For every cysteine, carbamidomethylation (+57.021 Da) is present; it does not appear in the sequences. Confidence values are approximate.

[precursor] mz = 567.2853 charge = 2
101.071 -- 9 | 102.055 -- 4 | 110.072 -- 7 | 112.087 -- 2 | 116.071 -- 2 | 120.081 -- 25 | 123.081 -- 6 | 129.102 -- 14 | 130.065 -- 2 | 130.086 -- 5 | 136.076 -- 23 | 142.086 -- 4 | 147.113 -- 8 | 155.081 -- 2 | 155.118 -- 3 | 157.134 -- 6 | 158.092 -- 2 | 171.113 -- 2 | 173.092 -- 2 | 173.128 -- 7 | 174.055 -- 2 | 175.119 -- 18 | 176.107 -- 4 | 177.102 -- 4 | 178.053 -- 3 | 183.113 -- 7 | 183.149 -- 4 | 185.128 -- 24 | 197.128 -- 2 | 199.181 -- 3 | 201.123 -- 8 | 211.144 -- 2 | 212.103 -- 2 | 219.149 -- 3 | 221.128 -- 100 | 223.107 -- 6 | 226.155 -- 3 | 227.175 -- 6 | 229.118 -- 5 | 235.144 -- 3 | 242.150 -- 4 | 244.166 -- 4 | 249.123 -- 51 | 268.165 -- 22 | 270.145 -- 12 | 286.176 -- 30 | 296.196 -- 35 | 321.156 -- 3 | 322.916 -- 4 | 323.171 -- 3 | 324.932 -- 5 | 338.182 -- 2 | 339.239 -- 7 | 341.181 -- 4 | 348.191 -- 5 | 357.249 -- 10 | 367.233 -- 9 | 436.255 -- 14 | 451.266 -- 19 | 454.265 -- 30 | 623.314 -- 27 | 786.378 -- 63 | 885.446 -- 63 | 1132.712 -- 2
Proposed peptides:
#1 TFVYGDLYR: 99%
Monoisotopic mass: 1132.5553 Da; Error: +0.6 ppm; Matched intensity: 54%; Backbone bonds with an ion: 6 of 8; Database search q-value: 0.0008
Annotated peaks: 112.087 [immonium R-17], 120.081 [immonium F], 136.076 [immonium Y], 158.092 [y1-17], 175.119 [y1], 201.123 [internal DL-28], 221.128 [a2], 229.118 [internal DL], 249.123 [b2], 321.156 [y2-17], 338.182 [y2], 348.191 [b3], 451.266 [y3], 623.314 [y5], 786.378 [y6], 885.446 [y7]

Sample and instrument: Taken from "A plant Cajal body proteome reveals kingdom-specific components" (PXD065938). Species of origin: Nicotiana benthamiana. Proteins were digested with trypsin. The peak lists were processed by MaxQuant, which moves fragments of known charge to their 1+ m/z.